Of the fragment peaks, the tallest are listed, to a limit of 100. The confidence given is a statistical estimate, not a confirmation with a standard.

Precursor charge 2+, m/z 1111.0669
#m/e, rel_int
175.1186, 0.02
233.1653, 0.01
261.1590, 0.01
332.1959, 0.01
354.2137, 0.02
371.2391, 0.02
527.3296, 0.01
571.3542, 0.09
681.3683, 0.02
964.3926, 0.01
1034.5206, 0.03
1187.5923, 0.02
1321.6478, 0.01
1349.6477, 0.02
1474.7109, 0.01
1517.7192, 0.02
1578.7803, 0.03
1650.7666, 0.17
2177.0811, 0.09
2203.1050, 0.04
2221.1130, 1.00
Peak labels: y1 (175.1186), a2 (233.1653), b2 (261.1590), b3 (332.1959), y3-NH3 (354.2137), y3 (371.2391), y5 (571.3542), b10 (1034.5206), y10 (1187.5923), a12 (1321.6478), b12 (1349.6477), b15 (1650.7666), prec (2221.1130)
Possible identities: {"IFAAANVPVEWESVDVTPVR, carrying a sodium ion in place of a proton (+21.982 Da) at an undetermined site": "40%"}

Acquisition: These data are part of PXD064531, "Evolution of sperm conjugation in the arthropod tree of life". Sample conditions: organism: Cuerna striata; material: spermatostyles (pooled from several males); extract: SDS-PAGE gel slice, in-gel tryptic digest; fraction: gel slice 3. The digest was prepared with trypsin. Data were collected on Orbitrap Fusion Lumos.